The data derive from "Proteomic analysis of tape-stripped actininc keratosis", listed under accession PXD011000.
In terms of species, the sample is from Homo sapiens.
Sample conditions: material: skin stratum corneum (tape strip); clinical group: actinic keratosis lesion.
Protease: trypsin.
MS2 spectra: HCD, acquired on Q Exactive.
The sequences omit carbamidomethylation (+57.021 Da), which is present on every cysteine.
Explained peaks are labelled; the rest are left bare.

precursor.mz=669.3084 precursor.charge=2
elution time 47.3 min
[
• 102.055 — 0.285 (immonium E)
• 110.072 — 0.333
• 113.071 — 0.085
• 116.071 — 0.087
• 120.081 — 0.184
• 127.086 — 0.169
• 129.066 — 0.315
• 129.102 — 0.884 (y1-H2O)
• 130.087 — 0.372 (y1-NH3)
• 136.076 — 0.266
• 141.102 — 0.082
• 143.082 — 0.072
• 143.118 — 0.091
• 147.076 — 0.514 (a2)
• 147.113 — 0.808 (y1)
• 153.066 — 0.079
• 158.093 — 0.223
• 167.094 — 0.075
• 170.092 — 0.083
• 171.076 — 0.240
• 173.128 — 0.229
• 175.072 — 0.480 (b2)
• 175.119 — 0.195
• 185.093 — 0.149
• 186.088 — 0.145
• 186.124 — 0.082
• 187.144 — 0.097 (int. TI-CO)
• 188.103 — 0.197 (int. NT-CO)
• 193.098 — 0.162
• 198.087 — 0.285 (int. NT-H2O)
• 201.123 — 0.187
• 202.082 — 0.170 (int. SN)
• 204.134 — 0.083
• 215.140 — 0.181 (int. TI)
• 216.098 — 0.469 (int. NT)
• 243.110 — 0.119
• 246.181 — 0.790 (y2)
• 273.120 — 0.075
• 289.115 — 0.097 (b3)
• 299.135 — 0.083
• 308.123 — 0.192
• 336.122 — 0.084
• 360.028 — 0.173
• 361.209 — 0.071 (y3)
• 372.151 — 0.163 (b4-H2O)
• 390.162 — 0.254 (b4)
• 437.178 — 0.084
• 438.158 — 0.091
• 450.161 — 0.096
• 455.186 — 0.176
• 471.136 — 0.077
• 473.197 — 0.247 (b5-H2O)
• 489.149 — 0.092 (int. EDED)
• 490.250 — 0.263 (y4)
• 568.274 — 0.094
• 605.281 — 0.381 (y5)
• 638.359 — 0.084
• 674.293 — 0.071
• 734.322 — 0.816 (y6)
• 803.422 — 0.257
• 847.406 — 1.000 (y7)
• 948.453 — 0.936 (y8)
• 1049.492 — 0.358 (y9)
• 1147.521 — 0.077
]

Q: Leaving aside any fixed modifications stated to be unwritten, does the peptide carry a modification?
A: No modifications to list.

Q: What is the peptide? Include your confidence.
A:
* SSNTTIEDEDVK	confident

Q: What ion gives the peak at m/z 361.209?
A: You are looking at y3 at m/z 361.209, which corresponds to the last 3 residues (DVK), charge 1+.

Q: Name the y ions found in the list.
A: y1, y2, y3, y4, y5, y6, y7, y8 and y9.

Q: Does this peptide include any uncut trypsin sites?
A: There are none.

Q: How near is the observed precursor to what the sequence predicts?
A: The theoretical m/z is 669.3070, which gives an error of +2.1 ppm.